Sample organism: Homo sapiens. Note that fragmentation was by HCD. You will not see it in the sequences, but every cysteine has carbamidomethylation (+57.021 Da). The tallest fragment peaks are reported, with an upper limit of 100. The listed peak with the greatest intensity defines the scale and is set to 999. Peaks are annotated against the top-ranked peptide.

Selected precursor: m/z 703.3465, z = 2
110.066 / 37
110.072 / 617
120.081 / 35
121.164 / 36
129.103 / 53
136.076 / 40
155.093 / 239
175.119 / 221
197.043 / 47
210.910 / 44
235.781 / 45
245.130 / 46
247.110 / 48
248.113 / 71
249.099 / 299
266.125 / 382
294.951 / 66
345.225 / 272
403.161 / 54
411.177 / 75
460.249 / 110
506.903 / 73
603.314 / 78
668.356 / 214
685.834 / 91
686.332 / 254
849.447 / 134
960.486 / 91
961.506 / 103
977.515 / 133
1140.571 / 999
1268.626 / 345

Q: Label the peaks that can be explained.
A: 175.119: y1 | 345.225: y3 | 460.249: y4 | 849.447: y7 | 977.515: y8 | 1140.571: y9 | 1268.626: y10 | 266.125: b2 | 960.486: y8-NH3 | 248.113: b2-H2O | 249.099: b2-NH3 | 411.177: b3-H2O | 110.072: H immonium | 120.081: F immonium | 136.076: Y immonium

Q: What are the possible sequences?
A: HQYQFLEDAVR - 99%

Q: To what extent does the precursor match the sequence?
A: Against the calculated m/z of 703.3466, the error is -0.1 ppm.

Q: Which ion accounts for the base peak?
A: The peak at m/z 1140.571 belongs to y9, i.e. the last 9 residues (YQFLEDAVR), charge 1+.

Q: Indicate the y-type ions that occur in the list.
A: y1, y3, y4, y7, y8, y9 and y10.